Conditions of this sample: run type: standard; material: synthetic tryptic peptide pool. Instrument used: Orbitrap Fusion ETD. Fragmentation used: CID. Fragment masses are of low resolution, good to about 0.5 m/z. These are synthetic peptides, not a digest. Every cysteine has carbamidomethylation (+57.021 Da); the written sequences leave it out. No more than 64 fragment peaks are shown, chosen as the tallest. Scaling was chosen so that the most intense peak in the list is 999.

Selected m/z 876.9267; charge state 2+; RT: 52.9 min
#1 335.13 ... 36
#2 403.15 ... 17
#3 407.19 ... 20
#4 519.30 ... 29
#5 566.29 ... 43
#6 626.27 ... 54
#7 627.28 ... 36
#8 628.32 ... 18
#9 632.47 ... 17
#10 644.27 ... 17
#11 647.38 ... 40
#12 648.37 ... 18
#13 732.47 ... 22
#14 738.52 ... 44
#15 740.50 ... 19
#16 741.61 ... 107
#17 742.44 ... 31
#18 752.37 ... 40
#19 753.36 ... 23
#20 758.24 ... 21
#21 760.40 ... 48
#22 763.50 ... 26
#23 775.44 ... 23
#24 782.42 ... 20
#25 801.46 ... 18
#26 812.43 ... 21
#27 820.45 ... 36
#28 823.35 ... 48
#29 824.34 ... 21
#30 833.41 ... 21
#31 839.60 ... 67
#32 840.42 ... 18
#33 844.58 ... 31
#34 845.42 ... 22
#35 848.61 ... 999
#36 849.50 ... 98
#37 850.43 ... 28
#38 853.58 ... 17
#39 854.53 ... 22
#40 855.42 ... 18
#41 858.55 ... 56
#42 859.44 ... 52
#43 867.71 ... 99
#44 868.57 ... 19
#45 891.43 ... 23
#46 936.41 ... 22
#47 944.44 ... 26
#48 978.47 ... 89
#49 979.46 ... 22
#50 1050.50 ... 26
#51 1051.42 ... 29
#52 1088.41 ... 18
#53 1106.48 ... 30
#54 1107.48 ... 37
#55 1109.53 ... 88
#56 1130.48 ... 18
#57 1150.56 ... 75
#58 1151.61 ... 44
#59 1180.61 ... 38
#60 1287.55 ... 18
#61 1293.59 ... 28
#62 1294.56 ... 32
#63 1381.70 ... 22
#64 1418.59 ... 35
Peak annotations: 335.13 (y3); 519.30 (y5); 647.38 (y6); 760.40 (y7); 891.43 (y8); 978.47 (y9); 1109.53 (y10); 1180.61 (y11); 1294.56 (y12); 1381.70 (y13); 812.43 (y15^2); 644.27 (b6); 1106.48 (b10); 1418.59 (b13); 626.27 (b6-H2O); 758.24 (b7-NH3); 1088.41 (b10-H2O); 1287.55 (b12-H2O); 867.71 (parent-H2O^2); 648.37 (y6 isotope); 979.46 (y9 isotope)
ID: EELSNAMSMIQAITSK (prob. 99%)
Modifications: none | Chemical formula: C72H125N19O27S2 | Monoisotopic mass: 1751.8434 Da | Share of listed intensity explained: 25% | Backbone bonds with an ion: 11 of 15 | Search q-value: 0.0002